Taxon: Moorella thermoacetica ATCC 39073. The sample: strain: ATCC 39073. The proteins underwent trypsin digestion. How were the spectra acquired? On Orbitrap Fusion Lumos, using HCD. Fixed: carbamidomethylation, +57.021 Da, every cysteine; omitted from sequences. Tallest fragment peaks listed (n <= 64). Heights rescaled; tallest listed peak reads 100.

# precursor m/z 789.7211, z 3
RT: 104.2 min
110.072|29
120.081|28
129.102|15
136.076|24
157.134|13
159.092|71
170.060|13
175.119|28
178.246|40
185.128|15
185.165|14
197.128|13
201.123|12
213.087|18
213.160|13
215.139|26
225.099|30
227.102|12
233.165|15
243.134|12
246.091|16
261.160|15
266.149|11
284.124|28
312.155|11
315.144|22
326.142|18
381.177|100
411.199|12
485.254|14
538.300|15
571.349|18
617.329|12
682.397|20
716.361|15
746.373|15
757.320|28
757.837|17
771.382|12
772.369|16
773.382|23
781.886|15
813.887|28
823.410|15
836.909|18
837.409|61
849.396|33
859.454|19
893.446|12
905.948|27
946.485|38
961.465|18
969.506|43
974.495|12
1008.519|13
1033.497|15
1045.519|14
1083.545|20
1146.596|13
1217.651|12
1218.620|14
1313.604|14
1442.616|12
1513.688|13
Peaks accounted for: imm(W) 159.092 | y8 946.485 | y15++ 849.396 | imm(H) 110.072 | y14++ 813.887 | y1 175.119 | y16++ 905.948 | a2 215.139 | y9 1083.545 | y7 859.454 | y17-NH3++ 961.465 | y6 746.373 | y11 1313.604 | y13 1513.688 | b2 243.134 | y5 617.329 | b3-H2O 411.199
Rank 1: ELWQLALAEDDHSLEEEIAR
How sure: almost certain, 99%
Other possibilities: -
Formula: C103H159N27O37; Calculated monoisotopic mass: 2366.1390 Da; Precursor error: +1.0 ppm; Explained intensity: 31%; Cleavages seen: 12 of 19; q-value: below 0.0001; Precursor neutral mass: 2366.141 Da; Order not shown by the fragments: E1-L2, W3-Q4, A8-E9, E16-A19